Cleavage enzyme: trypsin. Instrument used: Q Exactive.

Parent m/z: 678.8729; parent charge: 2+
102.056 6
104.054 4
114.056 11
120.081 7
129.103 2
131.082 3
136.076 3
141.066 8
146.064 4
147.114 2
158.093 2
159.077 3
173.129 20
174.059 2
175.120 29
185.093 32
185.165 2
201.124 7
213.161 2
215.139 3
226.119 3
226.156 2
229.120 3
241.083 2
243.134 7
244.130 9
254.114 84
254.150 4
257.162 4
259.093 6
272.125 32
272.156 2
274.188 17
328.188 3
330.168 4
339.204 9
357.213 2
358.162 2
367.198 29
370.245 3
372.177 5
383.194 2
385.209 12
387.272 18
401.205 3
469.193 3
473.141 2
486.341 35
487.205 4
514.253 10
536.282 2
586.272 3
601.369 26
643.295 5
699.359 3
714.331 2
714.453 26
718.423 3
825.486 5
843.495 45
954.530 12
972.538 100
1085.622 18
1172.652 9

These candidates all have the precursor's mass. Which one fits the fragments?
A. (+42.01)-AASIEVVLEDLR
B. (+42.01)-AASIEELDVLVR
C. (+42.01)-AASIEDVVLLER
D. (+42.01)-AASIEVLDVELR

(+42.01)-AASIEELDVLVR, option B. Matched b and y ions stand at 12 for A, 16 for B, 10 for C and 10 for D.

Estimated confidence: secure, 99%
Ion assignments:
- 102.056: imm(E)
- 114.056: b1
- 131.082: internal AS-CO
- 141.066: internal AS-H2O
- 158.093: y1-NH3
- 159.077: internal AS
- 173.129: internal SI-CO
- 175.120: y1
- 185.093: b2
- 185.165: internal VL-CO
- 201.124: internal SI
- 213.161: internal VL
- 215.139: internal IE-CO
- 229.120: internal LD
- 241.083: internal EE-H2O
- 243.134: internal IE
- 244.130: a3
- 254.114: b3-H2O
- 257.162: y2-NH3
- 259.093: internal EE
- 272.125: b3
- 274.188: y2
- 328.188: internal LDV
- 330.168: internal SIE
- 357.213: a4
- 358.162: internal ELD
- 367.198: b4-H2O
- 370.245: y3-NH3
- 372.177: internal IEE
- 385.209: b4
- 387.272: y3
- 401.205: internal ASIE
- 486.341: y4
- 487.205: internal EELD
- 514.253: b5
- 601.369: y5
- 643.295: b6
- 714.453: y6
- 825.486: y7-H2O
- 843.495: y7
- 954.530: y8-H2O
- 972.538: y8
- 1085.622: y9
- 1172.652: y10